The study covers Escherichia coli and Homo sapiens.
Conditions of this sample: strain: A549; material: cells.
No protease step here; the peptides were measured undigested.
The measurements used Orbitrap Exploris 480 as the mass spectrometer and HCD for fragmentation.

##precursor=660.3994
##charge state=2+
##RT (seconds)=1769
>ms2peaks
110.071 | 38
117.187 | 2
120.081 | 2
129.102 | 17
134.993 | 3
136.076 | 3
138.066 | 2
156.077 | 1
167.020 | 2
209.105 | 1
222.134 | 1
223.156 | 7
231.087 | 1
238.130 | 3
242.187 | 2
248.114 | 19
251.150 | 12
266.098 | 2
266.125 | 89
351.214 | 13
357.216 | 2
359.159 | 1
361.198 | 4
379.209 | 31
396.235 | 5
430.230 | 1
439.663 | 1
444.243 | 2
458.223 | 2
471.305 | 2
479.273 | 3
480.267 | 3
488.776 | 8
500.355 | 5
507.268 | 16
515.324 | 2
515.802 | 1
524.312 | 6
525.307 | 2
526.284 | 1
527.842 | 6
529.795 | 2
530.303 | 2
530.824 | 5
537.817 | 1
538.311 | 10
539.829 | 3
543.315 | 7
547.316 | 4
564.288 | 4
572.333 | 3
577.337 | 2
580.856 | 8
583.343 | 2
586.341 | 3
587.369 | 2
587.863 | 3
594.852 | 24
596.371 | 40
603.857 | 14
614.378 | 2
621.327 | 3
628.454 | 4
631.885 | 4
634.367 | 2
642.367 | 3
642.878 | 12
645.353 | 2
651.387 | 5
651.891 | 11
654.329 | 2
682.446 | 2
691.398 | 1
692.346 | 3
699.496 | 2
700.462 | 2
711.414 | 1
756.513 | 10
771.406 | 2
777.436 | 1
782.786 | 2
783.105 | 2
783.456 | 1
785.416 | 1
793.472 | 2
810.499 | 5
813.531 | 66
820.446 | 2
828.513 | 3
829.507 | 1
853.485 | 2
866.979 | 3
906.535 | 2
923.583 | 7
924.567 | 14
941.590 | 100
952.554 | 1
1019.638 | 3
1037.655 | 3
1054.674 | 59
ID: GAHLQGGAKRVII
Confidence: secure
Mods: none; Calculated monoisotopic mass: 1318.7834 Da; Error: +0.7 ppm; Share of listed intensity explained: 77%; Backbone bonds with an ion: 12 of 12; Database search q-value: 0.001; Protein match: Glyceraldehyde-3-phosphate dehydrogenase (GAPDH, P04406); Protein positions: 109-121; Protein's organism: Homo sapiens
Peak assignments:
110.071	imm. H
209.105	internal AH
223.156	internal HL-CO
238.130	a3
248.114	b3-H2O
251.150	internal HL
266.125	b3
351.214	a4
361.198	b4-H2O
379.209	b4
479.273	a5
480.267	b10-NH3++
488.776	b10++
500.355	y4
507.268	b5
527.842	y10++
529.795	b11-NH3++
538.311	b11++
564.288	b6
586.341	b12-NH3++
587.863	y11-NH3++
594.852	b12++
596.371	y11++
628.454	y5
631.885	y12++
651.387	prec-H2O++
651.891	prec-NH3++
692.346	b8
699.496	y6
756.513	y7
813.531	y8
820.446	b9
924.567	y9-NH3
941.590	y9
1037.655	y10-NH3
1054.674	y10